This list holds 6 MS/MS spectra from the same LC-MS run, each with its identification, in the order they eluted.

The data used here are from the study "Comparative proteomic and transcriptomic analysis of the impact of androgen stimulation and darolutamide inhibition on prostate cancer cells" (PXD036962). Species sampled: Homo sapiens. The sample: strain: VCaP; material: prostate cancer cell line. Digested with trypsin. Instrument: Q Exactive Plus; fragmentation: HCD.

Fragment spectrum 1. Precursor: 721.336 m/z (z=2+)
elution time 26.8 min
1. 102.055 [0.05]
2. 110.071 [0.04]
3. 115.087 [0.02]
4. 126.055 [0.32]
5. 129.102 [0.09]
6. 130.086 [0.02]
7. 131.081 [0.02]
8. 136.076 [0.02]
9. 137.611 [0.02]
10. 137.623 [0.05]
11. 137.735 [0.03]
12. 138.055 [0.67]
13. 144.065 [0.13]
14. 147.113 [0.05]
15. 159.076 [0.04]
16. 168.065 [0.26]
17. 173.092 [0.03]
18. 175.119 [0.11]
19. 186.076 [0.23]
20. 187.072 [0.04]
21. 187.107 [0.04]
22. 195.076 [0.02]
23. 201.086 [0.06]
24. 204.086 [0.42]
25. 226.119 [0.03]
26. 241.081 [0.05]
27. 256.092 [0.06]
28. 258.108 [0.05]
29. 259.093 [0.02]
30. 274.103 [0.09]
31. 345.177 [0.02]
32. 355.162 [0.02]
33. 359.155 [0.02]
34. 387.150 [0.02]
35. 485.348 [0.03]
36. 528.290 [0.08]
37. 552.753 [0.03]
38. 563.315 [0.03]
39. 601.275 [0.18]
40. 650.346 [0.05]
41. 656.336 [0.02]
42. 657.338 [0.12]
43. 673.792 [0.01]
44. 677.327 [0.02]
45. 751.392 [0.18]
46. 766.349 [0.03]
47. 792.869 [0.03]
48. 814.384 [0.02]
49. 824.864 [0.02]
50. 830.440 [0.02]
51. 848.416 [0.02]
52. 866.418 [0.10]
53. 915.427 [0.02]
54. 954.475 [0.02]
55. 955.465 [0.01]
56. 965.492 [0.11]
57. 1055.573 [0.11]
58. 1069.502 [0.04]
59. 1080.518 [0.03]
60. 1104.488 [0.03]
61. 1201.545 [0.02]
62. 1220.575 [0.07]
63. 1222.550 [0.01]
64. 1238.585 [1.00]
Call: ASDVDTSSSTLR with O-linked sugar of composition HexNAc1 (+203.079 Da); the site is not settled (very likely)
Annotated peaks: a2+ = 131.081, oxonium HexNAc fragment = 138.055, oxonium HexNAc fragment = 144.065, b2+ = 159.076, oxonium HexNAc-2H2O = 168.065, y1+ = 175.119, oxonium HexNAc-H2O = 186.076, oxonium HexNAc = 204.086, b3-H2O+ = 256.092, b3+ = 274.103, b4-H2O+ = 355.162, y5+ = 563.315, y6+ = 650.346, y7+ = 751.392, y8-H2O+ = 848.416, y8+ = 866.418, y9+ = 965.492, y10+ = 1080.518, Y0+ = 1238.585

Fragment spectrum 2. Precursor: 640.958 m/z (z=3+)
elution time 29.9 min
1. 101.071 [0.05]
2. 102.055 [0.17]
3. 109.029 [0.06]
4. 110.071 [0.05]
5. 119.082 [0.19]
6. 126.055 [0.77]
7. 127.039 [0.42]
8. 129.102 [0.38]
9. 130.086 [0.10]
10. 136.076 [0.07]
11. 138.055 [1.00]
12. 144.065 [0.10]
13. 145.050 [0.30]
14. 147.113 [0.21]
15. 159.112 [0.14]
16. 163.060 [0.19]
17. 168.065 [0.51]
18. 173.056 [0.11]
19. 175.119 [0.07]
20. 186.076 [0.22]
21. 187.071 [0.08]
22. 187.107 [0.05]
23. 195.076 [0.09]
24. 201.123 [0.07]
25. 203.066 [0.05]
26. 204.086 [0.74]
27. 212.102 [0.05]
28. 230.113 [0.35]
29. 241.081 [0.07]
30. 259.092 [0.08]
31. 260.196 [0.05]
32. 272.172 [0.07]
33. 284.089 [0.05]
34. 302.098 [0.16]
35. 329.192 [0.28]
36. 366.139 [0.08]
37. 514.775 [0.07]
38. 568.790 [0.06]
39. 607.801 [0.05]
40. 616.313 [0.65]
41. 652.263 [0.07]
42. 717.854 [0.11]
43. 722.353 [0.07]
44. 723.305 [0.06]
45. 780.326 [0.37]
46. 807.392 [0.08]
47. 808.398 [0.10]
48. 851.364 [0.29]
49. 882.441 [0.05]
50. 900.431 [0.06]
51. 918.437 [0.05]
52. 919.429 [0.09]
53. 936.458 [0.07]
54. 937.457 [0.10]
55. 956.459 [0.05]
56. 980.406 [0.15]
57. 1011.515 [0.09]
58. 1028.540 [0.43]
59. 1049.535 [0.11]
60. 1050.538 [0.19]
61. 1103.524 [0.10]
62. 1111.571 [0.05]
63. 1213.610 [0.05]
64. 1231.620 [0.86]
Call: KFLN[Glycan:HexNAc2Hex3]ESYK (very likely)
Modified residues: an N-glycan of composition HexNAc2Hex3 on N4 | Calculated mass: 1919.8511 Da | Bonds covered: 2 of 7
Annotated peaks: imm(E) = 102.055, y1-H2O+ = 129.102, y1-NH3+ = 130.086, imm(Y) = 136.076, oxonium HexNAc fragment = 138.055, oxonium HexNAc fragment = 144.065, y1+ = 147.113, oxonium HexNAc-2H2O = 168.065, oxonium HexNAc-H2O = 186.076, oxonium HexNAc = 204.086, oxonium HexHexNAc = 366.139, Y0++ = 514.775, Y1++ = 616.313, Y2++ = 717.854, b7+ = 882.441, y7+ = 900.431, Y0+ = 1028.540, Y1+ = 1231.620

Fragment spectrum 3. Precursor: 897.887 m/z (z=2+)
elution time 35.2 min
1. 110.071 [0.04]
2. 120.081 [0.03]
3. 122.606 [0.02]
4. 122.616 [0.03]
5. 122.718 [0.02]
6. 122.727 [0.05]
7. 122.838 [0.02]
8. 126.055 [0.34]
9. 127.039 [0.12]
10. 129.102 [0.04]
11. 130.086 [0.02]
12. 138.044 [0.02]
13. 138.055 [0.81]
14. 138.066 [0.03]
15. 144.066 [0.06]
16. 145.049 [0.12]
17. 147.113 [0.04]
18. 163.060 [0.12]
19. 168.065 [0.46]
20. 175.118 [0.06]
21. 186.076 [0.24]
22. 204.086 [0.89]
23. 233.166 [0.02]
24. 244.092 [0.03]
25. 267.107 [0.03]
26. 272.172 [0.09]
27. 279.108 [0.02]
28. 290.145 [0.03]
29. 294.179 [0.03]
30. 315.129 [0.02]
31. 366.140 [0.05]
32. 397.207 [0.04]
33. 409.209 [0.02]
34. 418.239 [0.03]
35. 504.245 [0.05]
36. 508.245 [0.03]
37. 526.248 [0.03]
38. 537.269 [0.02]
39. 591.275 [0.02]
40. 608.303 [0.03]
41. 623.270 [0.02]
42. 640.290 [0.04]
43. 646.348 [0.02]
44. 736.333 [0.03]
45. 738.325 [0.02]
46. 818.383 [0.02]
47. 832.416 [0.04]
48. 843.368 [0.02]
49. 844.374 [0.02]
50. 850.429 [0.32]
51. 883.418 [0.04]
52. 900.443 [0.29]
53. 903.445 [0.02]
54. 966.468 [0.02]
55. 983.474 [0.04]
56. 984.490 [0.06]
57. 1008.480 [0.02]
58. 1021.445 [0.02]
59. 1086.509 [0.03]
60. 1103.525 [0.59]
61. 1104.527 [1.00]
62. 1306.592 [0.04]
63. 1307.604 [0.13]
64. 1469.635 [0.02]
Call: FLN[Glycan:HexNAc2Hex3]ESYK selected as M+2 (very likely)
Modified residues: an N-glycan of composition HexNAc2Hex3 on N3 | Calculated mass: 1791.7561 Da | Bonds covered: 5 of 6
Annotated peaks: imm(F) = 120.081, y1-H2O+ = 129.102, y1-NH3+ = 130.086, oxonium HexNAc fragment = 138.055, oxonium HexNAc fragment = 144.066, y1+ = 147.113, oxonium HexNAc-2H2O = 168.065, oxonium HexNAc-H2O = 186.076, oxonium HexNAc = 204.086, a2+ = 233.166, internal NE = 244.092, oxonium HexHexNAc = 366.140, y3+ = 397.207, b4+ = 504.245, y4-H2O+ = 508.245, y4+ = 526.248, b5+ = 591.275, y5-NH3+ = 623.270, y5+ = 640.290, b6-H2O+ = 736.333, Y0+ = 900.443, Y1+ = 1103.525, Y1+ isotope = 1104.527, Y2+ = 1306.592, Y2+ isotope = 1307.604

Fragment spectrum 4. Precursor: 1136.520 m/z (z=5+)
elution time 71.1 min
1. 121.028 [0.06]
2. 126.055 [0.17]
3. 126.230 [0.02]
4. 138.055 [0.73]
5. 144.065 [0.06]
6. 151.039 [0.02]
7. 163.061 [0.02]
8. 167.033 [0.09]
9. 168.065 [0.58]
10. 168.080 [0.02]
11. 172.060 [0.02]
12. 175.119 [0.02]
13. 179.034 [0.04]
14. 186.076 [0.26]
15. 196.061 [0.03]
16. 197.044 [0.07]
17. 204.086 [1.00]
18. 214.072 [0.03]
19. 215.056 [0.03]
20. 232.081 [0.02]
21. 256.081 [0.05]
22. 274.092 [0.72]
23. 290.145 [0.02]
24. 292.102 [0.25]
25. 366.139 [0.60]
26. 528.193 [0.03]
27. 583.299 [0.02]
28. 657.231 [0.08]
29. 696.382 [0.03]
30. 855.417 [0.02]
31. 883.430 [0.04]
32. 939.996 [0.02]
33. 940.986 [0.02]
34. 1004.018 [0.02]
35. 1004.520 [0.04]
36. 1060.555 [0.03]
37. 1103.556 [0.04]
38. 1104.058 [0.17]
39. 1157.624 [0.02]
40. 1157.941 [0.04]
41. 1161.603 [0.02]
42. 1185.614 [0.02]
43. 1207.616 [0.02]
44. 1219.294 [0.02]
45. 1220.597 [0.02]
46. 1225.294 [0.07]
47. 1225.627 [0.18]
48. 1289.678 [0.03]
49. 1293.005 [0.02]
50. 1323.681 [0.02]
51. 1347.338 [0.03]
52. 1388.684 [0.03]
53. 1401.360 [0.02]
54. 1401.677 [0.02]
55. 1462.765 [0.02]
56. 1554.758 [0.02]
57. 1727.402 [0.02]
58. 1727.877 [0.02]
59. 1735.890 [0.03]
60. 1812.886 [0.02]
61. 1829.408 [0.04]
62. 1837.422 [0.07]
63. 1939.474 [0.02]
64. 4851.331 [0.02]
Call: GFQHLLHTLNQPNHQLQLTTGNGLFINESAK plus an N-glycan near 2206 Da; its composition is open, taking the precursor as the M+2 isotope peak (very likely)
Annotated peaks: oxonium HexNAc fragment = 138.055, oxonium HexNAc fragment = 144.065, oxonium HexNAc-2H2O = 168.065, oxonium HexNAc-H2O = 186.076, oxonium HexNAc = 204.086, oxonium NeuAc-H2O = 274.092, oxonium NeuAc = 292.102, oxonium HexHexNAc = 366.139, oxonium Hex2HexNAc = 528.193, b5+ = 583.299, oxonium HexHexNAcNeuAc = 657.231, b6+ = 696.382, b16++ = 939.996, b17++ = 1004.018, b17++ isotope = 1004.520, b18++ = 1060.555, Y0+++ = 1157.624, b10+ = 1161.603, Y1+++ = 1225.294, Y1+++ isotope = 1225.627, b11+ = 1289.678, Y2+++ = 1293.005, b24-NH3++ = 1323.681, Y0++ = 1735.890, Y1++ = 1837.422

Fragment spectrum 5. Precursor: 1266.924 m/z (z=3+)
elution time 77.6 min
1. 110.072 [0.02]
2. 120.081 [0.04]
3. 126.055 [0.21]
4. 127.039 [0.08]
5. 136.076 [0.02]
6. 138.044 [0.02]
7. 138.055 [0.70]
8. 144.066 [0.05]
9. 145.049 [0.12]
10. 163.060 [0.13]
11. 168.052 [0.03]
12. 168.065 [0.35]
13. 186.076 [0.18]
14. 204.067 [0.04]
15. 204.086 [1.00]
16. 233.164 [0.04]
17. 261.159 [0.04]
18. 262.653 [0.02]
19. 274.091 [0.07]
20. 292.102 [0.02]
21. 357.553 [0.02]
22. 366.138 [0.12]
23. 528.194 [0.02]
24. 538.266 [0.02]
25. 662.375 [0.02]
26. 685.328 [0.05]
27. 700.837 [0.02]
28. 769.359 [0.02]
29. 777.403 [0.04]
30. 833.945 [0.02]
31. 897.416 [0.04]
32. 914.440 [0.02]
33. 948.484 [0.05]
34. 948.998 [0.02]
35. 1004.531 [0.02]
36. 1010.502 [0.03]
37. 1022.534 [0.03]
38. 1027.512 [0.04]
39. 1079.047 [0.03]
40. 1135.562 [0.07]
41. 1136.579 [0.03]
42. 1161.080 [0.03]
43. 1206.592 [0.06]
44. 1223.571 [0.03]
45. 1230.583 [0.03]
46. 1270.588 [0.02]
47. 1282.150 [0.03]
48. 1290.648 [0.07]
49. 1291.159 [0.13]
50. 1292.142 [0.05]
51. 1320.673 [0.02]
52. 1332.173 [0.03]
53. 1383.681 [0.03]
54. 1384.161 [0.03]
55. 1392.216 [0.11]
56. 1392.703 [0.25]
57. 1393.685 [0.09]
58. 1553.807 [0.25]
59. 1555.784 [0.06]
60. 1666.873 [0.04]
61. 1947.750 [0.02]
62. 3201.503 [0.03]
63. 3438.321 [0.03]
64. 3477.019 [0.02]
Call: FLYNFTQIPHLAGTEQNFQLAK plus an N-glycan near 1216 Da; its composition is open, taking the precursor as the M+2 isotope peak (very likely)
Annotated peaks: imm(H) = 110.072, imm(F) = 120.081, imm(Y) = 136.076, oxonium HexNAc fragment = 138.055, oxonium HexNAc fragment = 144.066, oxonium HexNAc-2H2O = 168.065, oxonium HexNAc-H2O = 186.076, oxonium HexNAc = 204.086, a2+ = 233.164, b2+ = 261.159, oxonium HexHexNAc = 366.138, oxonium Hex2HexNAc = 528.194, b4+ = 538.266, b5+ = 685.328, b6-NH3+ = 769.359, y14++ = 777.403, y15++ = 833.945, b7-NH3+ = 897.416, b7+ = 914.440, y17++ = 948.484, b8-NH3+ = 1010.502, b8+ = 1027.512, y19++ = 1079.047, y10+ = 1135.562, y11+ = 1206.592, Y0++ = 1290.648, Y0++ isotope = 1291.159, Y1++ = 1392.216, y14+ = 1553.807, y15+ = 1666.873

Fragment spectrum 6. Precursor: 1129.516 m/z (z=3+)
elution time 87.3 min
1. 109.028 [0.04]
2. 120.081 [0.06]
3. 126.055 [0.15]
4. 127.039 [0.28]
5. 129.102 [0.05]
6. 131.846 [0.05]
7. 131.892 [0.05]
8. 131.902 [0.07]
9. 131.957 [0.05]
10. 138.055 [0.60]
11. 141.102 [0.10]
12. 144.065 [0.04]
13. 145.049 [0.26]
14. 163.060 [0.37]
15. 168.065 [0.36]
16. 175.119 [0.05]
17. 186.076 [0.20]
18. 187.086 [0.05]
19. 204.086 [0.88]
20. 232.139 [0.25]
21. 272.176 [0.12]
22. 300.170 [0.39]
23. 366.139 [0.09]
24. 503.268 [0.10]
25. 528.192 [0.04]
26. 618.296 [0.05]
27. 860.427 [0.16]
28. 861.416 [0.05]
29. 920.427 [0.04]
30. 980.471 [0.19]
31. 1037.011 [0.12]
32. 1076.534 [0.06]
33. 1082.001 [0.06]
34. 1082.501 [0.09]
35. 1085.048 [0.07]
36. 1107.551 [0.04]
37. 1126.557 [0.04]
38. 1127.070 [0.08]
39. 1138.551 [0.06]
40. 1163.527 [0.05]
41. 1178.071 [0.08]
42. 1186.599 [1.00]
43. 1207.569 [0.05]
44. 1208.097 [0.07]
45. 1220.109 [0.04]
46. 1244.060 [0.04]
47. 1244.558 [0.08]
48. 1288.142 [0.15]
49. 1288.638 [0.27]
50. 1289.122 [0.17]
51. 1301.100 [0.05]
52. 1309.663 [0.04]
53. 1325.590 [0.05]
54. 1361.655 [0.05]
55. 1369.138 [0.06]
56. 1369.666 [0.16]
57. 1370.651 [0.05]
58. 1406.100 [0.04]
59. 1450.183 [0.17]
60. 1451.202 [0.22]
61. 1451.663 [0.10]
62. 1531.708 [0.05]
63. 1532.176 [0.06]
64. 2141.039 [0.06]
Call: LWLPVN[Glycan:HexNAc2Hex5]LTWADLEDRDGR selected as M+1 (very likely)
Modified residues: an N-glycan of composition HexNAc2Hex5 on N6 | Calculated mass: 3384.5243 Da | Bonds covered: 6 of 17
Annotated peaks: oxonium HexNAc fragment = 138.055, oxonium HexNAc fragment = 144.065, oxonium HexNAc-2H2O = 168.065, y1+ = 175.119, oxonium HexNAc-H2O = 186.076, oxonium HexNAc = 204.086, y2+ = 232.139, a2+ = 272.176, b2+ = 300.170, oxonium HexHexNAc = 366.139, y4+ = 503.268, oxonium Hex2HexNAc = 528.192, y5+ = 618.296, y7+ = 860.427, Y0++ = 1085.048, Y1++ = 1186.599, Y2++ = 1288.142, Y2++ isotope = 1288.638, Y4++ = 1450.183